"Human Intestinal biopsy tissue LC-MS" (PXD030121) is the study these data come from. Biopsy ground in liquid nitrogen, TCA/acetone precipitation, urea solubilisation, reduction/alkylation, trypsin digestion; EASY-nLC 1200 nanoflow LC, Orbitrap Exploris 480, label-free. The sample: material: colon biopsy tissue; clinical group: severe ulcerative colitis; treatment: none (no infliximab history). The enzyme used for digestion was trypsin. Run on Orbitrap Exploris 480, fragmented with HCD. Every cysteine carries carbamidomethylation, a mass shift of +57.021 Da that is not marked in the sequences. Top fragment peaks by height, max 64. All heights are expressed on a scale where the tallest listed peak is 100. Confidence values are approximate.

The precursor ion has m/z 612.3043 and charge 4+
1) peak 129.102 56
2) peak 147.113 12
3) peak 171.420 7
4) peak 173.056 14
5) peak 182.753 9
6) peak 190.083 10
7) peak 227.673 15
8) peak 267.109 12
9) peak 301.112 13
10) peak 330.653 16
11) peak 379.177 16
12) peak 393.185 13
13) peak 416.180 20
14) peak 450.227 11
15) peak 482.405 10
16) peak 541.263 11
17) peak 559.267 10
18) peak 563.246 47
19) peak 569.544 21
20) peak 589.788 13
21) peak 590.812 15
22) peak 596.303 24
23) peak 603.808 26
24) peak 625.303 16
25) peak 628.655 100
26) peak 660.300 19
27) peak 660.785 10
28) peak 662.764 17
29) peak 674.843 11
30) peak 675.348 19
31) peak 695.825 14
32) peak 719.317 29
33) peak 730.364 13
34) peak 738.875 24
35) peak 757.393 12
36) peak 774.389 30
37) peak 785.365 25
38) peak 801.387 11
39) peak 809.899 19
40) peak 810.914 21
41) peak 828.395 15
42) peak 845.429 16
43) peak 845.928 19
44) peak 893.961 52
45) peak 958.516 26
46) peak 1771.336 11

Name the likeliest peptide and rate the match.
GDKDFPPAAAQVAHQKPHASMDK
Est. probability: 99%

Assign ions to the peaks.
y1-H2O: 129.102
y1: 147.113
b2: 173.056
b6(2+): 330.653
b7(2+): 379.177
y3: 393.185
b4: 416.180
y12(3+): 450.227
b5: 563.246
y10(2+): 589.788
y17(3+): 596.303
y11(2+): 625.303
y18(3+): 628.655
b6: 660.300
y12(2+): 674.843
y13-NH3(2+): 730.364
y13(2+): 738.875
y14(2+): 774.389
y7: 785.365
y15-NH3(2+): 801.387
y15(2+): 809.899
b8: 828.395
y16(2+): 845.429
y16(2+)+i: 845.928
y17(2+): 893.961

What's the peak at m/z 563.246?
m/z 563.246, ion b5, the first 5 residues (GDKDF), charge 1+.

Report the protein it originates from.
Death-associated protein 1 (DAP, P51397), residues 66 to 88.